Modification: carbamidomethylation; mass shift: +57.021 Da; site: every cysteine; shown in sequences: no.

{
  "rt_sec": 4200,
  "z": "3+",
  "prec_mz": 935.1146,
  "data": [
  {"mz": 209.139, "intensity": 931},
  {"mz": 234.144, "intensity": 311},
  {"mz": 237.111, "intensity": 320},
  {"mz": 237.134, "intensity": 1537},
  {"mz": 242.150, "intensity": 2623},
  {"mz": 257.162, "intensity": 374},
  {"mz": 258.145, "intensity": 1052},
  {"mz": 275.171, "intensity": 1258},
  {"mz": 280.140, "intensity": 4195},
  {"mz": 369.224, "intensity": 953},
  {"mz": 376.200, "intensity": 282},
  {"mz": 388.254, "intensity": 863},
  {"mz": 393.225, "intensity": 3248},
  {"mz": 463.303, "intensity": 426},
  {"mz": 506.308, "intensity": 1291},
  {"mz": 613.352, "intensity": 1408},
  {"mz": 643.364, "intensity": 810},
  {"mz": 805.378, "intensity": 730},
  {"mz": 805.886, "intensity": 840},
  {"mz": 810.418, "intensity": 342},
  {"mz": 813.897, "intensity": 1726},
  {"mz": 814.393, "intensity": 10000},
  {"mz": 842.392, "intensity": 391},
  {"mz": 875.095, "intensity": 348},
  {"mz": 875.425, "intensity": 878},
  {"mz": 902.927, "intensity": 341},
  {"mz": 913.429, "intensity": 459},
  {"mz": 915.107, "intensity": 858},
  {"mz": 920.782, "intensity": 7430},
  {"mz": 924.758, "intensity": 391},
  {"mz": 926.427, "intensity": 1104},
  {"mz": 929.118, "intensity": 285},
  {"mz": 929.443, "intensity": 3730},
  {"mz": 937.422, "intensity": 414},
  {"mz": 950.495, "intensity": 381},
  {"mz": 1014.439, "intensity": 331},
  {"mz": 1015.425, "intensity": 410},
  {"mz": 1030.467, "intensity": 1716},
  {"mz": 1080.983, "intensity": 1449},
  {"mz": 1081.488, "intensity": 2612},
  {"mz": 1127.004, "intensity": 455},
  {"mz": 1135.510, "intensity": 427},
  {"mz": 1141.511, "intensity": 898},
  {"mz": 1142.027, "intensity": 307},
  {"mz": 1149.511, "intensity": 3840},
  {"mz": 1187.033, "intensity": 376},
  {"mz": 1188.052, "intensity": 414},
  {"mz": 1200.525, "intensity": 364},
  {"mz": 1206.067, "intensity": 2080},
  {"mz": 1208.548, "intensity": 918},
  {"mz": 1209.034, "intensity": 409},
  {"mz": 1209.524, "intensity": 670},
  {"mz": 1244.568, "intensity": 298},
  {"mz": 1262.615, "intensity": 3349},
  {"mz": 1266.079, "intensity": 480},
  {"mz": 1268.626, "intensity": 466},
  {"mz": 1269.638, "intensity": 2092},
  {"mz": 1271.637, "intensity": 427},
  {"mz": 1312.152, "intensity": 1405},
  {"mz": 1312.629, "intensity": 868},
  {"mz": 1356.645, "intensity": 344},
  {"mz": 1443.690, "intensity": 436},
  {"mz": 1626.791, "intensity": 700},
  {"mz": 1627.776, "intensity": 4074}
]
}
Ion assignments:
242.150 → IQ internal
257.162 → y2-H2O
258.145 → y2-NH3
275.171 → y2
280.140 → b2
388.254 → y3
393.225 → b3
463.303 → VLIH internal
506.308 → b4
643.364 → b5
810.418 → y7
875.095 → y22+++
875.425 → y22+++ M+1
929.118 → p-H2O+++
929.443 → p-NH3+++
937.422 → y15++
1030.467 → y17++
1080.983 → y18++
1081.488 → y9-NH3
1149.511 → y19++
1206.067 → y20++
1208.548 → b20++
1262.615 → y21++
1312.152 → y22++
Best match: (+43.01)-HVLIHTGERPFQCSQCSMGFIQK (probable)
Theoretical neutral mass: 2802.3152 Da | Precursor mass error: +2.4 ppm | Matched intensity: 46% | Backbone bonds with an ion: 10 of 22 | From protein: Zinc finger protein 281 (ZNF281, Q9Y2X9) | Protein's organism: Homo sapiens | Neutral mass: 2802.322 Da | Order not fixed by the main ion series: G7-E8, R9-C16, S17-F20, Q22-K23

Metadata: The sample analysed here came from Homo sapiens. Recorded for this sample: strain: U2OS; treatment: hydroxyurea; time: 2 h; extract: His10-SUMO-2 conjugate purification (denaturing). Enzyme: trypsin. Fragmentation used: HCD.